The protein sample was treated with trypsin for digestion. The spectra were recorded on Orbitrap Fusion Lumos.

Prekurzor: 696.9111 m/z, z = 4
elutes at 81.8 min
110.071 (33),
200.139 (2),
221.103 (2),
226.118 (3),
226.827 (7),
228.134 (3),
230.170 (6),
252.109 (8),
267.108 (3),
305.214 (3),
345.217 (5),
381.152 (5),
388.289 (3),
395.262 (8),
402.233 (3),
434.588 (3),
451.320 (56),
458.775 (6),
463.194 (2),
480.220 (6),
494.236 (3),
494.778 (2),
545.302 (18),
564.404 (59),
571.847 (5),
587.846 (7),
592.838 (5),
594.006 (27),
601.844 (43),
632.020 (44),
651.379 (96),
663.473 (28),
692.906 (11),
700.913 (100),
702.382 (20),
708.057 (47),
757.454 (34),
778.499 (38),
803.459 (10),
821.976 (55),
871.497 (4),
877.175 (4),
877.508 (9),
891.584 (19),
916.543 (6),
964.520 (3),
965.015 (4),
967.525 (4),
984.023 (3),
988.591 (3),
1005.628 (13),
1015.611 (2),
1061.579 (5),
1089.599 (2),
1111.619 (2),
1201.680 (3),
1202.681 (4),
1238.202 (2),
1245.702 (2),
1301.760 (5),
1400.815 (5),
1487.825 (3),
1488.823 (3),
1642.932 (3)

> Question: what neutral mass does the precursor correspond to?
The value is 2783.615 Da, the product of (m/z − 1.00728) and 4.

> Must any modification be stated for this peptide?
Yes. To be listed: a TMTpro tag on the N-terminus and a TMTpro tag on K19.

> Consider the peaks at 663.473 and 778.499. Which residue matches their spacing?
Gap: 115.026 | Match: aspartate (D) | Residue mass: 115.027

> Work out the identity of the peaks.
y1 (451.32) | y2 (564.40) | y3 (663.47) | y4 (778.50) | y5 (891.58) | y6 (1005.63) | y7^2 (571.85) | y9^2 (692.91) | b3^2 (345.22) | b6^2 (494.78) | b7 (1089.60) | b7^2 (545.30) | b8 (1202.68) | b8^2 (601.84) | b9 (1301.76) | b9^2 (651.38) | b10 (1400.82) | b10^2 (700.91) | b11^2 (757.45) | b12 (1642.93) | b12^2 (821.98) | b13^3 (594.01) | b14^3 (632.02) | b16^2 (1061.58) | b16^3 (708.06) | y6-NH3 (988.59) | b8-H2O^2 (592.84) | NL-CO internal (200.14) | NL internal (228.13) | HN internal (252.11) | EH internal (267.11) | EHN internal (381.15) | HNLD internal (480.22) | IEHN internal (494.24) | immonium H (110.07) | intact tag (305.21)

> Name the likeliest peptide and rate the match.
(+304.21)-LRDQGNTIVVIEHNLDVIK(+304.21)
P(correct): 99%

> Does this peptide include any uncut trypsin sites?
1 left uncut: after R2.

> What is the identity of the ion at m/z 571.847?
Identity of m/z 571.847: y7^2 - the last 7 residues (HNLDVIK), charge 2+.

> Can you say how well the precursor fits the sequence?
Theoretical m/z 696.9111; mass error -0.1 ppm.

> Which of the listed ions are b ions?
b3, b6, b7, b8, b9, b10, b11, b12, b13, b14 and b16.